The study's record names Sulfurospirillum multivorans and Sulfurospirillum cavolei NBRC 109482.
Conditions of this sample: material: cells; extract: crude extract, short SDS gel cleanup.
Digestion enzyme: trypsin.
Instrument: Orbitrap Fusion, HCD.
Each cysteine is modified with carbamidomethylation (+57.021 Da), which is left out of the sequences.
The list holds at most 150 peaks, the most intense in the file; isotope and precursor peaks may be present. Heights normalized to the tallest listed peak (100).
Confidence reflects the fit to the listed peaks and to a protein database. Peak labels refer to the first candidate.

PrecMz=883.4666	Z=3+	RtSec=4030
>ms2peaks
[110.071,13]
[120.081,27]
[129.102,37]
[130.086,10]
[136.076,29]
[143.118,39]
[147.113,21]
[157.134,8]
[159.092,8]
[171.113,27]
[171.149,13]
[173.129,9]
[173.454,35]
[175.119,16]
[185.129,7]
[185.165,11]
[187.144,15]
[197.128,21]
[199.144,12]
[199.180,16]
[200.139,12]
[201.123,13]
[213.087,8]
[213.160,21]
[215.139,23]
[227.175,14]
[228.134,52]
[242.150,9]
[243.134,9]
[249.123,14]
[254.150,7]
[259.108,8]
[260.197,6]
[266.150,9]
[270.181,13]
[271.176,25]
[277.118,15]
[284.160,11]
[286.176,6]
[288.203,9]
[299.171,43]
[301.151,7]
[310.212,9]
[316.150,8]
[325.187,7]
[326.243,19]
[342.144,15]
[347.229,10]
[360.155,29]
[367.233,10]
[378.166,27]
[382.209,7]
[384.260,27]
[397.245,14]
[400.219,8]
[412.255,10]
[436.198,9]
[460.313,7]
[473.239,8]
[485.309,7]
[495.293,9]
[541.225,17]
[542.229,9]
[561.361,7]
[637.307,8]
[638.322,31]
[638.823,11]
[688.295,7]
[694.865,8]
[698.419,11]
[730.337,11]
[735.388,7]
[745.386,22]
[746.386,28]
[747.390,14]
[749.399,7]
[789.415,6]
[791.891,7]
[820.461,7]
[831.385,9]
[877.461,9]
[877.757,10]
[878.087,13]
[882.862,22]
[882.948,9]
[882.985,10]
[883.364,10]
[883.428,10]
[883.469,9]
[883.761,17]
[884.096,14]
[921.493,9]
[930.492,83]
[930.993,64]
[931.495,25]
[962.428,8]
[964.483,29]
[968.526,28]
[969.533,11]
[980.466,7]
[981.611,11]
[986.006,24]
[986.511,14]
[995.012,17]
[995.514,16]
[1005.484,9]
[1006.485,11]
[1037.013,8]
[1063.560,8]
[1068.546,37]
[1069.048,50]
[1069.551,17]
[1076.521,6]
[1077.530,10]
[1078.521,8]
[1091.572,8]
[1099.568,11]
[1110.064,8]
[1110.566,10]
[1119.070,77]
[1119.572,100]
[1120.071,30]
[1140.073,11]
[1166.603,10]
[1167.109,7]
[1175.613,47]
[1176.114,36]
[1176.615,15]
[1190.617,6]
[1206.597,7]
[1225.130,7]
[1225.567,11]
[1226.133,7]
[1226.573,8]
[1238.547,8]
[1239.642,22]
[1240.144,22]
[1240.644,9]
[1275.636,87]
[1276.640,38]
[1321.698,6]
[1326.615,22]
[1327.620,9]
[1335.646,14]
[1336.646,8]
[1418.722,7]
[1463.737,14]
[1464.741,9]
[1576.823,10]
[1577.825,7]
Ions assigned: 147.113 -> y1 +K; 260.197 -> y2 +L; 347.229 -> y3 +S; 460.313 -> y4 +L; 561.361 -> y5 +T; 698.419 -> y6 +H; 1091.572 -> y9 +YTE; 1206.597 -> y10 +D; 1335.646 -> y11 +E; 1463.737 -> y12 +K; 1576.823 -> y13 +I; 930.492 -> y16^2+ +PSV; 995.012 -> y17^2+ +E; 1068.546 -> y18^2+ +F; 1119.070 -> y19^2+ +T; 1175.613 -> y20^2+ +L; 1239.642 -> y22^2+ +GA; 171.113 -> b2 +GL; 228.134 -> b3 +G; 299.171 -> b4 +A; 412.255 -> b5 +L; 789.415 -> b8 +TFE; 129.102 -> y1-18; 130.086 -> y1-17; 921.493 -> y16-18^2+; 986.006 -> y17-18^2+; 1110.064 -> y19-18^2+; 1166.603 -> y20-18^2+; 495.293 -> b6-18; 143.118 -> a2; 200.139 -> a3; 271.176 -> a4; 384.260 -> a5; 877.461 -> prec-18^3+; 883.469 -> prec^3+; 157.134 -> int(AL-28); 173.129 -> int(LS-28); 185.129 -> int(AL); 185.165 -> int(VI-28); 187.144 -> int(LT-28); 197.128 -> int(LT-18); 201.123 -> int(LS); 213.160 -> int(VI); 215.139 -> int(LT); 242.150 -> int(LGA); 249.123 -> int(TF); 259.108 -> int(FE-18); 266.150 -> int(PSV-18); 277.118 -> int(FE); 284.160 -> int(PSV); 286.176 -> int(ALT); 360.155 -> int(TFE-18); 378.166 -> int(TFE); 397.245 -> int(PSVI); 110.071 -> imm. H; 120.081 -> imm. F; 136.076 -> imm. Y; 930.993 -> y16^2+ M+1; 931.495 -> y16^2+ M+2; 986.511 -> y17-18^2+ M+1; 995.514 -> y17^2+ M+1; 1069.048 -> y18^2+ M+1; 1069.551 -> y18^2+ M+2; 1110.566 -> y19-18^2+ M+1; 1119.572 -> y19^2+ M+1; 1120.071 -> y19^2+ M+2; 1167.109 -> y20-18^2+ M+1; 1176.114 -> y20^2+ M+1; 1176.615 -> y20^2+ M+2; 1240.144 -> y22^2+ M+1; 1240.644 -> y22^2+ M+2; 1336.646 -> y11 M+1; 1464.741 -> y12 M+1; 1577.825 -> y13 M+1
Leading candidate: GLGALTFEPSVIKEDYTEHTLSLK
Match probability: 99%
Also possible: none
Modified residues: none
Molecular formula: C120H190N28O39
Cleavages seen: 18 of 23
Source protein: HipA domain-containing protein (SMUL_0082, A0AA86AJ34)
Residues: 100-123